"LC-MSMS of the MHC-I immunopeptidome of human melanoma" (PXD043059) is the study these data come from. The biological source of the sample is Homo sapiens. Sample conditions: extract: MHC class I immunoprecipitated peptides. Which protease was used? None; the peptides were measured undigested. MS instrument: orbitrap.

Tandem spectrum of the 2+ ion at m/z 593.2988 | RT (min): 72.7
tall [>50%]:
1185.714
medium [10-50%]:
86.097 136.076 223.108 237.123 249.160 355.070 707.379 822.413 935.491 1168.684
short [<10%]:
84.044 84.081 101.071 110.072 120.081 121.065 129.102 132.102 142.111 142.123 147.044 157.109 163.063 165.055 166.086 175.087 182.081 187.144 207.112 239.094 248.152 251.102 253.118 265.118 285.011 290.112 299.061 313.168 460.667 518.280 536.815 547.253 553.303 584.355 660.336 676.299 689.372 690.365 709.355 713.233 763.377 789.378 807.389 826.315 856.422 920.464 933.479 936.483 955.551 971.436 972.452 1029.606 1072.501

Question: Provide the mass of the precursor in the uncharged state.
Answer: 1184.583 Da. Working: subtract the proton mass 1.00728 from the m/z, then multiply by 2.

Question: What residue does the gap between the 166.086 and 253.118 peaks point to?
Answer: Here the gap is 87.032, a match for serine (S) with its residue mass of 87.032.

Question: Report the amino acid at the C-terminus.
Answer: Phenylalanine, F.

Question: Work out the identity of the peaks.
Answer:
Imm-Q-NH3 84.044
Imm-L/I 86.097
Imm-Q 101.071
Imm-F 120.081
Imm-Y 136.076
y1 166.086
a2 223.108
b2 251.102
y2 253.118
y6-H2O 689.372
y6 707.379
b6 763.377
y7 822.413
b8 933.479
y8 935.491

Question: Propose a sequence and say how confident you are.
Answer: SYLDQRVASF (confidence 99%)

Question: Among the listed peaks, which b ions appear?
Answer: b2, b6 and b8.

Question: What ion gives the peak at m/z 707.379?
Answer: It is y6 at m/z 707.379: the last 6 residues (QRVASF), charge 1+.

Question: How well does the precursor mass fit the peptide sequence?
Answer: The expected m/z is 593.2986, making the error +0.4 ppm.

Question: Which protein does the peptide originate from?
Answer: Signal-induced proliferation-associated 1-like protein 2 (SIPA1L2, Q9P2F8), residues 1603 to 1612.